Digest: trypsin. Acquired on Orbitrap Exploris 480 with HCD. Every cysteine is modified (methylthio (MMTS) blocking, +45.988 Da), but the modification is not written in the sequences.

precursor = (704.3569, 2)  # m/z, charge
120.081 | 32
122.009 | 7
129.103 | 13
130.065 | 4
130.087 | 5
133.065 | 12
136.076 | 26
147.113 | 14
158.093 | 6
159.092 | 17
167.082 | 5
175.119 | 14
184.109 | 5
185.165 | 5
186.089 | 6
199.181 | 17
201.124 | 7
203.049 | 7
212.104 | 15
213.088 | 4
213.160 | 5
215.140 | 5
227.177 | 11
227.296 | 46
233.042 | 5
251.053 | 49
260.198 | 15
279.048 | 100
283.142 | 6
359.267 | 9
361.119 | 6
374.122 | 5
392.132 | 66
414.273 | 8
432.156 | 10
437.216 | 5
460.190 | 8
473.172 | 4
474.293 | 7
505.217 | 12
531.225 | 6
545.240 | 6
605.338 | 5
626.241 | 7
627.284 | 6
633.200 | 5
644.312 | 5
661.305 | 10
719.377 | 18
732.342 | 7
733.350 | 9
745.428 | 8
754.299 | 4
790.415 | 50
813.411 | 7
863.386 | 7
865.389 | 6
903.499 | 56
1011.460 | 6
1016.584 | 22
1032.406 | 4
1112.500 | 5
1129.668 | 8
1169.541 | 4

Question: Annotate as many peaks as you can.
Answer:
122.009,a(1)
129.103,y(1)-18
130.087,y(1)-17
147.113,y(1)
158.093,int(AN-28)
185.165,int(VL-28)
186.089,int(AN)
199.181,int(LL-28)
213.160,int(VL)
227.177,int(LL)
251.053,a(2)
260.198,y(2)
279.048,b(2)
359.267,y(3)
361.119,int(NMD)
374.122,b(3)-18
392.132,b(3)
432.156,int(ANMD)
460.190,int(NMDV)
474.293,y(4)
505.217,b(4)
605.338,y(5)
719.377,y(6)
790.415,y(7)
903.499,y(8)
1016.584,y(9)
1129.668,y(10)

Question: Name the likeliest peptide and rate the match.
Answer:
1) CELLLANMDVLK - 99%

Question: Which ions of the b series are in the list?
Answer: b2, b3 and b4.